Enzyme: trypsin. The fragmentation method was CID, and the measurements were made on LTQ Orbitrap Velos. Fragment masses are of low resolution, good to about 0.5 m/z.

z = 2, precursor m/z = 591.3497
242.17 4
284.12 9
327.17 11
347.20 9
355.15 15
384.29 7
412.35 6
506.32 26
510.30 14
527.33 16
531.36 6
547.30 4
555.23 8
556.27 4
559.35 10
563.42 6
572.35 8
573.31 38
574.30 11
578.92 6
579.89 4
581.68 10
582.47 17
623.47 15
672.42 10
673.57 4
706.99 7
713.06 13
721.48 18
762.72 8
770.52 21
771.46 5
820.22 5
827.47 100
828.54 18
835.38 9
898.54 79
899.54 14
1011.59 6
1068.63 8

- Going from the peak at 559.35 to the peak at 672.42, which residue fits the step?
  For a gap of 113.07, the match is leucine or isoleucine (L/I), with residue mass 113.08.

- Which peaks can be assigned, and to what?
  347.20 y3, 510.30 y4, 623.47 y5, 770.52 y6, 827.47 y7, 898.54 y8, 1011.59 y9, 506.32 y9^2+, 1068.63 y10, 284.12 b3, 355.15 b4, 412.35 b5, 559.35 b6, 672.42 b7, 835.38 b8, 242.17 y2-H2O, 327.17 a4, 384.29 a5, 531.36 a6, 582.47 prec-H2O^2+, 673.57 b7 isotope, 771.46 y6 isotope, 828.54 y7 isotope, 899.54 y8 isotope

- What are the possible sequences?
  LGIAGFIYSLK [0.99]

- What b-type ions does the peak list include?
  b3, b4, b5, b6, b7 and b8.

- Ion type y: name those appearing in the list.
  y3, y4, y5, y6, y7, y8, y9 and y10.

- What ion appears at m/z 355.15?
  At m/z 355.15: b4, corresponding to the first 4 residues (LGIA), charge 1+.